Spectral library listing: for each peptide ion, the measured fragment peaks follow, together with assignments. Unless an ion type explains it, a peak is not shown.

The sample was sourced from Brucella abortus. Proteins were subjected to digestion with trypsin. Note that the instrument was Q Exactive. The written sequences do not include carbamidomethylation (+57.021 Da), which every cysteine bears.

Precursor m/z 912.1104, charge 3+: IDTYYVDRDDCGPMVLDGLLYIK
129.102	10	y1-H2O+
130.086	10	y1-NH3+
136.076	45	imm Y
147.114	30	y1+
229.119	76	b2+
260.198	33	y2+
286.142	14	int LDG
312.155	31	b3-H2O+
330.166	43	b3+
423.259	46	y3+
536.346	32	y4+
706.450	66	y6+
821.483	61	y7+
932.958	12	y16++
934.569	100	y8+
1033.622	38	y9+
1040.023	24	y18++
1040.519	38	y18++ isotope
1121.538	31	y19++
1253.615	25	y21++
1256.551	11	b10+
1261.733	13	y11+
1311.110	11	y22++
1473.581	52	b12+
Probability: 99%

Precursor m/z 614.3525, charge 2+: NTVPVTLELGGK
129.103	2	y1-H2O+
147.113	2	y1+
169.134	10	int VP-CO
173.129	5	int TV-CO
188.104	13	a2+
197.129	6	int VP
198.088	29	b2-H2O+
199.072	5	b2-NH3+
201.124	3	int TV
215.139	2	int TL
216.099	32	b2+
261.156	2	y3+
297.157	20	b3-H2O+
315.165	8	b3+
344.180	2	int TLE
374.241	11	y4+
411.262	4	int PVTL
457.273	9	y9++
485.276	2	y5-H2O+
503.281	7	y5+
540.303	13	int PVTLE
616.365	5	y6+
653.390	8	int PVTLEL
717.414	20	y7+
816.486	8	y8+
895.530	2	y9-H2O+
913.539	100	y9+
1012.612	8	y10+
Probability: 99%